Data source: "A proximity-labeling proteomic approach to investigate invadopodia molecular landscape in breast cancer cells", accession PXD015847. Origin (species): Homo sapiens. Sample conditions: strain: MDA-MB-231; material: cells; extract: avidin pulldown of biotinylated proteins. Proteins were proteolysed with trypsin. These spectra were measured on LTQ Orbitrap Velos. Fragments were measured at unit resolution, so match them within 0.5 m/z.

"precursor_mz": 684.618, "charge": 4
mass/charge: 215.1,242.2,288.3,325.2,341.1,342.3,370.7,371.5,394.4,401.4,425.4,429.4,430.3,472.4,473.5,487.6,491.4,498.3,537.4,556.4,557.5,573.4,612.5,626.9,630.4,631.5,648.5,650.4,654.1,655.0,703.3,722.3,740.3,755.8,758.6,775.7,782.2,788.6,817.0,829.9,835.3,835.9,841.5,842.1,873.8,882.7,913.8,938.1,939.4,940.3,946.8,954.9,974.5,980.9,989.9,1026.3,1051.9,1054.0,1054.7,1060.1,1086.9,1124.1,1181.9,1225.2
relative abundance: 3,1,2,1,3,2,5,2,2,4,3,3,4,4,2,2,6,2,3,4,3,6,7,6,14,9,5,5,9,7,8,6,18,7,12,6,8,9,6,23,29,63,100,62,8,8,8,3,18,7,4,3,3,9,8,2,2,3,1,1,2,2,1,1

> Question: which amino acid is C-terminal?
R (arginine).

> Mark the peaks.
b2 at 215.1, y3 at 401.4, y8++ at 430.3, y4 at 472.4, y5-NH3 at 556.4, y5 at 573.4, y6-H2O at 612.5, b11++ at 626.9, y6 at 630.4, b17-H2O+++ at 654.1, y7-H2O at 740.3, y7 at 758.6, y22-H2O+++ at 835.3, y22+++ at 841.5, b15++ at 882.7, b16++ at 939.4, b17-H2O++ or b17-NH3++ at 980.9, b17++ at 989.9, y19++ at 1051.9

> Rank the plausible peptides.
1) TIC(cam)MQHGPLLTFHLNLTQGTALIR, probability 99%

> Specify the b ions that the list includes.
b2, b11, b15, b16 and b17.

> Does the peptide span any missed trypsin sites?
No site was missed.

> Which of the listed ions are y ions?
y3, y4, y5, y6, y7, y8, y19 and y22.

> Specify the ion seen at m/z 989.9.
Assignment for m/z 989.9: b17++, i.e. the first 17 residues (TICMQHGPLLTFHLNLT), charge 2+.